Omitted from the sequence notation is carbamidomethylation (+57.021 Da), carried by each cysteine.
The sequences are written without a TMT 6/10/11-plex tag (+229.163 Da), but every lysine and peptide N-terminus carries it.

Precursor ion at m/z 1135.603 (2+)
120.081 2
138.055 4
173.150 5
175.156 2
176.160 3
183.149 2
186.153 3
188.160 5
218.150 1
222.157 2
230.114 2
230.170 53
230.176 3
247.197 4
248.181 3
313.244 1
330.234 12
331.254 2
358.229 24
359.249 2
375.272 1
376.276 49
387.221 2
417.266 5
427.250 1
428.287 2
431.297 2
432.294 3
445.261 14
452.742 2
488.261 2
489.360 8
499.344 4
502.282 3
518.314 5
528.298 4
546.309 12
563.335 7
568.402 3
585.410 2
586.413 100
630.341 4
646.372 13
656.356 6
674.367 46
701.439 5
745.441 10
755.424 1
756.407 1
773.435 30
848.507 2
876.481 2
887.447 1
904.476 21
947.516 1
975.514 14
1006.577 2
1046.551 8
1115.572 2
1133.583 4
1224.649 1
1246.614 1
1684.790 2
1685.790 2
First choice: QSTQVMAASMSAFDPLK
Est. probability: 0.99
Mods: only the fixed ones
Elemental formula: C93[13C]8H166N22[15N]2O30S2
Calculated mass: 2269.1852 Da
Protein: Protein TFG (TFG, Q92734)
Species: Homo sapiens
Neutral mass: 2269.191 Da
Residues the ladder does not order: S11-A12
Ions assigned:
- 120.081: Imm-F
- 230.114: internal TQ
- 230.170: whole tag
- 330.234: a1
- 358.229: b1
- 359.249: y1-NH3
- 376.276: y1
- 417.266: a2
- 427.250: b2-H2O
- 445.261: b2
- 489.360: y2
- 518.314: a3
- 528.298: b3-H2O
- 546.309: b3
- 568.402: y3-H2O
- 586.413: y3
- 646.372: a4
- 656.356: b4-H2O
- 674.367: b4
- 701.439: y4
- 745.441: a5
- 755.424: b5-H2O
- 756.407: b5-NH3
- 773.435: b5
- 848.507: y5
- 876.481: a6
- 887.447: b6-NH3
- 904.476: b6
- 947.516: a7
- 975.514: b7
- 1006.577: y7
- 1046.551: b8
- 1115.572: b9-H2O
- 1133.583: b9
- 1224.649: y9
- 1246.614: b10-H2O
- 1684.790: b14
- 1685.790: b14 isotope

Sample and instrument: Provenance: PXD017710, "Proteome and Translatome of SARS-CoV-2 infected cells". Organism: Homo sapiens. Sample details: run type: fraction series; material: cells; fraction: 6. The sample was digested using trypsin. Instrument: Q Exactive HF (fragmentation by HCD).